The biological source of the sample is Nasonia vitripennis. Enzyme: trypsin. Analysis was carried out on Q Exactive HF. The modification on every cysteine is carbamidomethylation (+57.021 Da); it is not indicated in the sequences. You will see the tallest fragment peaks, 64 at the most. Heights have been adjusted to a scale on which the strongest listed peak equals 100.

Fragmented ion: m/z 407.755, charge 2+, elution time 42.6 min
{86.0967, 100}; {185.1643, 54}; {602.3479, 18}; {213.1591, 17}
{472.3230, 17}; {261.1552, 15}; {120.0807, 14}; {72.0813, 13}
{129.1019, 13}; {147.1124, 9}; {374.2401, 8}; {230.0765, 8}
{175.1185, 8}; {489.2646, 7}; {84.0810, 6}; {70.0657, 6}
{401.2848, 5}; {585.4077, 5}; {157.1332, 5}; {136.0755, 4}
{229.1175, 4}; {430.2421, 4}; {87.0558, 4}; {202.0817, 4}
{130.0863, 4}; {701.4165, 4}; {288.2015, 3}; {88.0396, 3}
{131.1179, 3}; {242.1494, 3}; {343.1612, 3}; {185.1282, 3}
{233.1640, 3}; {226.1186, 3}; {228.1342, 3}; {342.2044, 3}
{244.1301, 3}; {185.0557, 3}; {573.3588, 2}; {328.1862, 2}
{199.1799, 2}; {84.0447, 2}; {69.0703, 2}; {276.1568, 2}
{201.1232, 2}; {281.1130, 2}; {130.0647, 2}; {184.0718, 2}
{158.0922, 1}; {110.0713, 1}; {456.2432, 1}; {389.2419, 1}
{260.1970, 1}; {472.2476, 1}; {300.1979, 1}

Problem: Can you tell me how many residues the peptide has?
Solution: Residue count: 7.

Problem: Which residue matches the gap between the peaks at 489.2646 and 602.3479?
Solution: Delta = 113.0833; match: leucine or isoleucine (L/I) (residue mass 113.0841).

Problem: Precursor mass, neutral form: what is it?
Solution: 813.495 Da [(m/z − 1.00728) × 2].

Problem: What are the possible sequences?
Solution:
- IVIDINK	0.95

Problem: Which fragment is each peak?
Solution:
imm(V) 72.0813
imm(K-17) 84.0810
imm(L/I) 86.0967
imm(N) 87.0558
imm(D) 88.0396
y1-18 129.1019
y1-17 130.0863
y1 147.1124
a2 185.1643
internal-ID-28 201.1232
b2 213.1591
internal-IN 228.1342
internal-ID 229.1175
y2-17 244.1301
y2 261.1552
internal-VID 328.1862
y6-18(2+) 342.2044
internal-DIN 343.1612
y3 374.2401
internal-IDIN 456.2432
y4 489.2646
y5 602.3479
y6 701.4165

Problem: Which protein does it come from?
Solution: Uncharacterized protein (A0A7M7H4F7), residues 1074 to 1080; it is shared, with other genes numbering 6.

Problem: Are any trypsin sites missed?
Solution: It has none.

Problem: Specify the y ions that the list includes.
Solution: y1, y2, y3, y4, y5 and y6.

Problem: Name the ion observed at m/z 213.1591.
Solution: m/z 213.1591 is labelled b2, which refers to the first 2 residues (IV), charge 1+.